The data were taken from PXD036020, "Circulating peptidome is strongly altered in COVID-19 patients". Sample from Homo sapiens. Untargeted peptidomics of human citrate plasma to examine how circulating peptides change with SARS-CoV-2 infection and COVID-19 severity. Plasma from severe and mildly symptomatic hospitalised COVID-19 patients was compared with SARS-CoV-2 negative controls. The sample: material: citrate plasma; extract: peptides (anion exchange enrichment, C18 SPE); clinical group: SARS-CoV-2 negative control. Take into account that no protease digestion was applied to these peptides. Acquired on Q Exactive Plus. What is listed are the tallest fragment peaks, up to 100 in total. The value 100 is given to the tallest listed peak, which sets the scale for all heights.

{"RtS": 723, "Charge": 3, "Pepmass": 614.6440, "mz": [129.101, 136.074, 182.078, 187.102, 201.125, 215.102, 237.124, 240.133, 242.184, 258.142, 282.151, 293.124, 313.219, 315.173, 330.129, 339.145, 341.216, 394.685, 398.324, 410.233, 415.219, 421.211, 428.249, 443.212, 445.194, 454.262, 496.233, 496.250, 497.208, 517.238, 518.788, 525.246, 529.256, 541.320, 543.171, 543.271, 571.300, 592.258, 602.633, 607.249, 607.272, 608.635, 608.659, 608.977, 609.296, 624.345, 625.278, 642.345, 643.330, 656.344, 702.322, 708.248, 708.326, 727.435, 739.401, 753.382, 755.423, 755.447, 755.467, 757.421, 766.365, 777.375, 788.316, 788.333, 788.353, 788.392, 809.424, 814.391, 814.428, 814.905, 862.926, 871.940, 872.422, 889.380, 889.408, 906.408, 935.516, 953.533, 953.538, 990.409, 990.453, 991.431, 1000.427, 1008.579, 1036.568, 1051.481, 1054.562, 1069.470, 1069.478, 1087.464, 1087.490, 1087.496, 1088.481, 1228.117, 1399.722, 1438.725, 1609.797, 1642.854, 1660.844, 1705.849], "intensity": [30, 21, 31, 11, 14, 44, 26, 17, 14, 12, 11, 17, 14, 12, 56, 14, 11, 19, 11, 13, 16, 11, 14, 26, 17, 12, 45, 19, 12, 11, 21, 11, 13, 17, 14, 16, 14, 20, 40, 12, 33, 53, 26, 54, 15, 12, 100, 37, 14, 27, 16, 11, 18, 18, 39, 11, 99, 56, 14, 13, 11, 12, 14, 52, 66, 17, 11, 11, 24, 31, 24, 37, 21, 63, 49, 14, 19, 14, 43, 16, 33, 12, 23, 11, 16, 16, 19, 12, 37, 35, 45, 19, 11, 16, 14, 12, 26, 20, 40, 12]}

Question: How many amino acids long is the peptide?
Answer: 16 residues.

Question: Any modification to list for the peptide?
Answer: No, none.

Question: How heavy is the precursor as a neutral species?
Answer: 1840.910 Da; that is (m/z − 1.00728) times 3.

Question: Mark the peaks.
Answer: imm Y = 136.07, y1+ = 182.08, b2+ = 215.10, internal IK = 242.18, b3+ = 330.13, a4+ = 415.22, internal YEK = 421.21, internal DIKA = 428.25, b4+ = 443.21, y7++ = 445.19, y4+ = 496.23, b10-H2O++ = 518.79, b5+ = 571.30, internal PTTYE = 592.26, y5-H2O+ = 607.27, precursor-H2O+++ = 608.64, precursor-NH3+++ = 608.98, b6-H2O+ = 624.35, y5+ = 625.28, b6+ = 642.35, a7+ = 727.44, b7+ = 755.42, y6+ = 788.35, y14++ = 814.43, y15-H2O++ = 862.93, y15++ = 871.94, y7+ = 889.41, b9-H2O+ = 935.52, b9+ = 953.53, y8+ = 990.45, b10-H2O+ = 1036.57, b10+ = 1054.56, y9-H2O+ = 1069.48, y9+ = 1087.50, y12+ = 1399.72, y14-H2O+ = 1609.80, b15-H2O+ = 1642.85, b15+ = 1660.84

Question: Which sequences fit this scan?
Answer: VDDIKALPTTYEKGEY - 0.99

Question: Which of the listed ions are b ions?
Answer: b2, b3, b4, b5, b6, b7, b9, b10 and b15.

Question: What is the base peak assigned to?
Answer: The peak at m/z 625.278 is y5+: the last 5 residues (EKGEY), charge 1+.

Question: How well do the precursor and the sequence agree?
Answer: Calculation gives m/z 614.6438, hence an error of +0.4 ppm.